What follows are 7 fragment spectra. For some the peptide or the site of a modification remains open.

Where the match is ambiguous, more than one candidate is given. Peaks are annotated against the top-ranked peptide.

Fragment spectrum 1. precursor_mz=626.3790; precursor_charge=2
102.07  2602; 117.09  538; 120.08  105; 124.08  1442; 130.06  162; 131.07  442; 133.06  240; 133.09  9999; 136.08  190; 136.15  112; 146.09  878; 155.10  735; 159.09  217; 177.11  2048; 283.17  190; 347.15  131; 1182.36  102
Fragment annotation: no assignments
Possible sequences: no confident match
Neutral mass: 1250.743 Da

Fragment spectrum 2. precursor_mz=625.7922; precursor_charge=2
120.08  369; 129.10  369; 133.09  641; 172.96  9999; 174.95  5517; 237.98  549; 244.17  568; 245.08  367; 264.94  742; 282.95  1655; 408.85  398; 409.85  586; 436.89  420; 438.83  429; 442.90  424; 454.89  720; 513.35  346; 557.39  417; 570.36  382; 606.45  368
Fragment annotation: no assignments
Possible sequences: none found
Neutral mass: 1249.570 Da

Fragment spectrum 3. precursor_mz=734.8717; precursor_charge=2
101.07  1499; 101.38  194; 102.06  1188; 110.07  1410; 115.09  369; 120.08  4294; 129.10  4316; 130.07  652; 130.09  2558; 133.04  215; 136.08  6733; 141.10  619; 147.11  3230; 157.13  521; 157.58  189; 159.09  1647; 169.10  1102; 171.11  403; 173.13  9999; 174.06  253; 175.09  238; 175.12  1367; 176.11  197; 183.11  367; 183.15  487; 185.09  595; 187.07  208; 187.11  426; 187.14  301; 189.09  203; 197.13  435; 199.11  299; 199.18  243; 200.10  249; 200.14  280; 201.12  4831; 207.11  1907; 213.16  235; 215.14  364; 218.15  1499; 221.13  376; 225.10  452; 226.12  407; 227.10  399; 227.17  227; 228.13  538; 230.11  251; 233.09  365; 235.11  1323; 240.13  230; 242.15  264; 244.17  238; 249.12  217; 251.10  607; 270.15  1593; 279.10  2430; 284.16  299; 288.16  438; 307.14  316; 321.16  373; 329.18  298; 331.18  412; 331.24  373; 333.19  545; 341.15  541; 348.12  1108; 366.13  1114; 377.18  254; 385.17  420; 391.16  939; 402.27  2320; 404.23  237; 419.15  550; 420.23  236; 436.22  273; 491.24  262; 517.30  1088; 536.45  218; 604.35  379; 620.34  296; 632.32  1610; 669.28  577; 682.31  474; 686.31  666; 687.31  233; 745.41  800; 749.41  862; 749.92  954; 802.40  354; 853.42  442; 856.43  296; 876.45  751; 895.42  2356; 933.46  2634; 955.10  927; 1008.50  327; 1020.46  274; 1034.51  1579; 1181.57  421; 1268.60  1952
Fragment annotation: no assignments
Possible sequences: unidentified
Neutral mass: 1467.729 Da

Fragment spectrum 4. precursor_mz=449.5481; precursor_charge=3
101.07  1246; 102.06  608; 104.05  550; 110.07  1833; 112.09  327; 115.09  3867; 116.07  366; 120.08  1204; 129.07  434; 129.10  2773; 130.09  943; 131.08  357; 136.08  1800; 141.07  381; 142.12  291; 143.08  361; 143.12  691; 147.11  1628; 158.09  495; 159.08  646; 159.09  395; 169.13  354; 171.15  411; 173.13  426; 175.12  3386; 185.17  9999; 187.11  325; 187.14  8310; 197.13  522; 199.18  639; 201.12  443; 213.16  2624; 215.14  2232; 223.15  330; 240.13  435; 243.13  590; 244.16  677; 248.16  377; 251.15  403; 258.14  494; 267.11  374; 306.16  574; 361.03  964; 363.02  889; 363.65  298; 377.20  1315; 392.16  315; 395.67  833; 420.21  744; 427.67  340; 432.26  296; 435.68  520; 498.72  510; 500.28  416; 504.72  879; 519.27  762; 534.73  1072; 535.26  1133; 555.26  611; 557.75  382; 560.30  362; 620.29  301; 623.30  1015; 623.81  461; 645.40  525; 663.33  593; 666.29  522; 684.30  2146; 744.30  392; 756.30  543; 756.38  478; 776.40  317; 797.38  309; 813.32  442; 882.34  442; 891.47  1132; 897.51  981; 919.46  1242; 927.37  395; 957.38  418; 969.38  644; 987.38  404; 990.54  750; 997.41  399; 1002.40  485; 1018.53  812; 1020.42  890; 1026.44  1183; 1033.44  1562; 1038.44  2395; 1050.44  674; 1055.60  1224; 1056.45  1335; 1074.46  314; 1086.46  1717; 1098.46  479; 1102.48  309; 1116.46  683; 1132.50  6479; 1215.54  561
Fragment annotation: no assignments
Possible sequences: no peptide assigned
Neutral mass: 1345.622 Da

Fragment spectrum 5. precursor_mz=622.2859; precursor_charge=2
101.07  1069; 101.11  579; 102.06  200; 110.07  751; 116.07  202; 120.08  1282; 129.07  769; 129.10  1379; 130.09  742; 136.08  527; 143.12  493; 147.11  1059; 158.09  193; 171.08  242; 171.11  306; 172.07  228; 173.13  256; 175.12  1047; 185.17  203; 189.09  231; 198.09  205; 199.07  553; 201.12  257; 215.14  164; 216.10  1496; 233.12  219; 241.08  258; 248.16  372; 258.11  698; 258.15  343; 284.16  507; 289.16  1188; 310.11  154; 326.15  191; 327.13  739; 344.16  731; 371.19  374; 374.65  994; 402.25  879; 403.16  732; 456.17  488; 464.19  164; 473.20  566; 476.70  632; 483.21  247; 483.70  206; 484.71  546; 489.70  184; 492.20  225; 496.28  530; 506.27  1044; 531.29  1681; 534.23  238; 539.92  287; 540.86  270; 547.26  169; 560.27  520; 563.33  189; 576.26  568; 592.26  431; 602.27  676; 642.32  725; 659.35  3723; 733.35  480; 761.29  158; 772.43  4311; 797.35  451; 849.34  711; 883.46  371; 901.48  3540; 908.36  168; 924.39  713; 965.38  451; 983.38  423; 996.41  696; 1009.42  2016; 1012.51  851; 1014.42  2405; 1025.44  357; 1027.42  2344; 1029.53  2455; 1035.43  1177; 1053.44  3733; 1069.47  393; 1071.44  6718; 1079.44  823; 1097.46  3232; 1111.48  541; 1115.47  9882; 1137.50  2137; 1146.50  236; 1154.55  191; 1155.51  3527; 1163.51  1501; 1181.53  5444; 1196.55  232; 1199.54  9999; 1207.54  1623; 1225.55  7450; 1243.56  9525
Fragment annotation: no assignments
Possible sequences: no peptide assigned
Neutral mass: 1242.557 Da

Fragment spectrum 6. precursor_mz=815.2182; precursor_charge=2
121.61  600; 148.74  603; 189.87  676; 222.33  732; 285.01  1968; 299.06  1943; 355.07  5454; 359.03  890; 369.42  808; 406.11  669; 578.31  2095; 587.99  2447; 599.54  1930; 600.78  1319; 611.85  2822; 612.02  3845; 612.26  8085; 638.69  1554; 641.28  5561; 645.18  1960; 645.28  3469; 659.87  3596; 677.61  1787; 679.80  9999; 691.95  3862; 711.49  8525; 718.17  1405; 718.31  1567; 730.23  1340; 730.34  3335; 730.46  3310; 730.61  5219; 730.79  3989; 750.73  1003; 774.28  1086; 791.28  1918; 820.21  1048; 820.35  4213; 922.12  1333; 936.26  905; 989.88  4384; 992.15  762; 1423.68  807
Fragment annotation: no assignments
Possible sequences: unknown
Neutral mass: 1628.422 Da

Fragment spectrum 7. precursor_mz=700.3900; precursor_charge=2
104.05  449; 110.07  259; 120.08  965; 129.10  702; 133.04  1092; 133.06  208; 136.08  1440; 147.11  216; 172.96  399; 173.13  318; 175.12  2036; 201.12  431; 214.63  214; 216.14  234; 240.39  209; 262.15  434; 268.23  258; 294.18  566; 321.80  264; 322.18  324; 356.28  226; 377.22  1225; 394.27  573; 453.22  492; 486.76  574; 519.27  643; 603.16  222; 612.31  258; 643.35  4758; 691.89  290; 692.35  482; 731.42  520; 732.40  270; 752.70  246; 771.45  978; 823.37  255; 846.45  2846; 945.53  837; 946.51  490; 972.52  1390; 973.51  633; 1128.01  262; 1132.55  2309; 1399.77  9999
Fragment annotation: no assignments
Possible sequences: unassigned
Neutral mass: 1398.765 Da

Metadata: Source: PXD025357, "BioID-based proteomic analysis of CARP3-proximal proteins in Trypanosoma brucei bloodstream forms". Sample species: Trypanosoma brucei. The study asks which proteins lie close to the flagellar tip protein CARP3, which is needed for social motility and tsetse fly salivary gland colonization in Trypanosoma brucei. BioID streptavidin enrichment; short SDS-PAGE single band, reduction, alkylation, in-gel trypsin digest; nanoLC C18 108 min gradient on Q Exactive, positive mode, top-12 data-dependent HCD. The digestion used trypsin. Instrument of acquisition: Q Exactive. Fragment m/z values are singly charged equivalents where a charge could be assigned, and as recorded otherwise.